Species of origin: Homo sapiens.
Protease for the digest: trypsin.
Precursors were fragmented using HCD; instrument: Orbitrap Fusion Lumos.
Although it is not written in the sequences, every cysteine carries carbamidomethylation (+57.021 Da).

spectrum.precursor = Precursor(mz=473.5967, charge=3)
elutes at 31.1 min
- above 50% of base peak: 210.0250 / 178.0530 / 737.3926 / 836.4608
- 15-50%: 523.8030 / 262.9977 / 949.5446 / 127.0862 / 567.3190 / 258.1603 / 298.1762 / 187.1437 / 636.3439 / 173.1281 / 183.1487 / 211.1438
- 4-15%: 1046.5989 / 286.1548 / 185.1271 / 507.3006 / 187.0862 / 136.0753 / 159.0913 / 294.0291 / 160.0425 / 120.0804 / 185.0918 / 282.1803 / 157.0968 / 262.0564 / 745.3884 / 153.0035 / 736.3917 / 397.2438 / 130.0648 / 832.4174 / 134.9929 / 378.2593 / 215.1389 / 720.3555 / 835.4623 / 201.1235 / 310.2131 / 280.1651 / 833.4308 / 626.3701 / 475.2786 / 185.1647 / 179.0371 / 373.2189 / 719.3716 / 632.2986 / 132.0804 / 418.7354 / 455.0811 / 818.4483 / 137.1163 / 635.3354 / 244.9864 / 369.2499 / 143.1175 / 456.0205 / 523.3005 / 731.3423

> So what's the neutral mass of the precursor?
The neutral mass is 1417.768 Da, from (m/z − 1.00728) × 3.

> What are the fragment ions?
- y1, 185.13
- y3, 378.26
- y4, 507.30
- y5, 636.34
- y6, 737.39
- y7, 836.46
- y7^2, 418.74
- y8, 949.54
- y8^2, 475.28
- y9, 1046.60
- y9^2, 523.80
- y10^2, 567.32
- b2, 286.15
- y7-H2O, 818.45
- a2, 258.16
- internal-SPL-H2O, 280.17
- internal-SPL, 298.18
- internal-PLV, 310.21
- internal-SPLV, 397.24
- immonium W, 159.09

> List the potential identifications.
1. VWSPLVTEEGK(+8)R(+10) | near certain, 99%

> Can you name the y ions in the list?
y1, y3, y4, y5, y6, y7, y8, y9 and y10.

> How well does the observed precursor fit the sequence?
Computed m/z 473.5968, giving -0.1 ppm error.